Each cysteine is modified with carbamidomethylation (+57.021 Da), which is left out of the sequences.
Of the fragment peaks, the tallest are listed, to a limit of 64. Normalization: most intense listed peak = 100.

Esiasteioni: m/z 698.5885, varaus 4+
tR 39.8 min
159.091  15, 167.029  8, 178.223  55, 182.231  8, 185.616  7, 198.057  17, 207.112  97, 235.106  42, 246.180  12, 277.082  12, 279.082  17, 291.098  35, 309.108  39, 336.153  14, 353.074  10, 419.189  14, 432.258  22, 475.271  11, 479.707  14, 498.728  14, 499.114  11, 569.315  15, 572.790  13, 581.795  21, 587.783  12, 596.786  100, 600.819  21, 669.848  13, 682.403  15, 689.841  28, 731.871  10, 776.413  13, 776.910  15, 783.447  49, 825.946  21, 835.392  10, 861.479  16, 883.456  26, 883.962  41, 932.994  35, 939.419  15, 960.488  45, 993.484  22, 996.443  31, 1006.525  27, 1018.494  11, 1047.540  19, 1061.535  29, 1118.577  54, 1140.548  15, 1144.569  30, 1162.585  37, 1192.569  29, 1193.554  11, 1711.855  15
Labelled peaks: y8 939.419, y9 996.443, y9^2 498.728, y11 1192.569, y11^2 596.786, y13^2 689.841, b9 993.484, b10 1140.548, y11-H2O^2 587.783, immonium W 159.091
What it could be: {"AHHTYVNIGFWSSVPVGPEEGHTNR": "high, 90%"}
Modified residues: none
Elemental formula: C125H179N37O37
Calculated monoisotopic mass: 2790.3263 Da
Backbone bonds with an ion: 6 of 24
From protein: Delta(24)-sterol reductase (MSMEG_6283, A0R5R4)
Location: 383-407
Species: Mycolicibacterium smegmatis
Residues the ladder does not order: A1-G9, W11-S12, S13-V14, P15-V16, P18-R25

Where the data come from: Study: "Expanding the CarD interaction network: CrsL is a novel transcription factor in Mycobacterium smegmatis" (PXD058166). The sample under study is from Mycolicibacterium smegmatis. Recorded for this sample: material: cells; genotype: ApeB-FLAG; treatment: anhydrotetracycline induction; dose: 10 ng/mL anhydrotetracycline; time: stationary phase (24 h); medium: Middlebrook 7H9 with 0.2% glycerol and 0.05% Tween 80; extract: anti-FLAG immunoprecipitation eluate. Protease: trypsin. Instrument used: Orbitrap Fusion Lumos. Fragmentation used: HCD.